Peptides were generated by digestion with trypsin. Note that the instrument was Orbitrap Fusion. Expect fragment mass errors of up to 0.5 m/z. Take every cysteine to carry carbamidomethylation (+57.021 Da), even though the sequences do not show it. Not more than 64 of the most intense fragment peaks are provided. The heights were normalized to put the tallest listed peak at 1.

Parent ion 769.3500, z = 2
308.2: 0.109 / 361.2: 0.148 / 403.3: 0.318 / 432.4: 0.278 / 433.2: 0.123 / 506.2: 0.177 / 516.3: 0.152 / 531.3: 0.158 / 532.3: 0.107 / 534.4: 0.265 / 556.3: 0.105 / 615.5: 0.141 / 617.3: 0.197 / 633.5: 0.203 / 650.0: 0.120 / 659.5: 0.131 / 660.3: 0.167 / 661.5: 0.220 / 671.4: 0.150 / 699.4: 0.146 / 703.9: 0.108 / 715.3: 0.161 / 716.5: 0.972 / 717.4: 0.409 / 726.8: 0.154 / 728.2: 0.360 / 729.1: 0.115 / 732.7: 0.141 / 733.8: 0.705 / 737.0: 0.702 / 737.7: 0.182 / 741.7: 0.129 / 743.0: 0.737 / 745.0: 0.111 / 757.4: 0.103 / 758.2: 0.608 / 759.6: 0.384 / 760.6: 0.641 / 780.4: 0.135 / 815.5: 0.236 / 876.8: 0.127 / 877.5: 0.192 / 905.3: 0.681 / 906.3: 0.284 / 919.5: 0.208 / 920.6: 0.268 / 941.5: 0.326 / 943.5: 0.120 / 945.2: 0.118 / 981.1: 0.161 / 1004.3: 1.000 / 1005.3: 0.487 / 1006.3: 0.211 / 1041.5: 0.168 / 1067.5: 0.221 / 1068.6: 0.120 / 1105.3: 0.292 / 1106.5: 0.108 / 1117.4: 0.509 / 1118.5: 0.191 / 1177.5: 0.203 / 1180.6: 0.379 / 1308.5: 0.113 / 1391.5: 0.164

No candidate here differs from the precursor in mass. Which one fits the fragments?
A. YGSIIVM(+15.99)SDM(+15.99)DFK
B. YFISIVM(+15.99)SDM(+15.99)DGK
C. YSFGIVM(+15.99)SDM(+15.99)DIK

YGSIIVM(+15.99)SDM(+15.99)DFK, choice A. How many b and y ions match? 13 for A, 2 for B and 1 for C.

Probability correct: 0.99
Peak assignments:
308.2  b3
506.2  a5
516.3  b5-H2O
556.3  y4
659.5  y11²⁺
758.2  y6
760.6  prec-H2O²⁺
780.4  b7
905.3  y7
906.3  y7 isotope
1004.3  y8
1005.3  y8 isotope
1117.4  y9
1118.5  y9 isotope
1391.5  b12